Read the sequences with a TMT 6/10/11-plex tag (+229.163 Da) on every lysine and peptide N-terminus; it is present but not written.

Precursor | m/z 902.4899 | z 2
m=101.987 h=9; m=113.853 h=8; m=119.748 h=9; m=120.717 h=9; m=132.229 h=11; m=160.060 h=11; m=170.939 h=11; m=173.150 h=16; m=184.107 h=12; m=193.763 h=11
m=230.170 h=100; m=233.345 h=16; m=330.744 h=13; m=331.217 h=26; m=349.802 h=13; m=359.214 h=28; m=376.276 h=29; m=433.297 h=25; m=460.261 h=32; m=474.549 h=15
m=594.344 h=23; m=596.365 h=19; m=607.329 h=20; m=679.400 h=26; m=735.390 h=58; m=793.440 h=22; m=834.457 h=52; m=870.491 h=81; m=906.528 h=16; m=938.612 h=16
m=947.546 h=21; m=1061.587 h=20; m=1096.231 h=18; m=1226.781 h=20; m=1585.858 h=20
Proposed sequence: ETFQVLNM(ox)YGK
ID confidence: high
Other candidates: n/a
Theoretical neutral mass: 1802.9643 Da
Mass error: +0.6 ppm
Cleavages seen: 10 of 10
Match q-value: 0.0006
Protein's organism: Canis lupus
Stretches of unproven order: none
Assignments: 376.276 y1, 433.297 y2, 596.365 y3, 359.214 b1, 460.261 b2, 607.329 b3, 735.390 b4, 834.457 b5, 947.546 b6, 1061.587 b7, 679.400 y4-CH4SO, 793.440 y5-CH4SO, 906.528 y6-CH4SO, 331.217 a1, 870.491 precursor-CH4SO 2+, 230.170 tag ion

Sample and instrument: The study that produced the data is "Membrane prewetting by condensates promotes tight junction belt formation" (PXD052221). The sample was obtained from Canis lupus familiaris. Experimental condition: strain: MDCK-II. Proteins were proteolysed with trypsin. Tandem mass spectra were obtained on Orbitrap Fusion Lumos.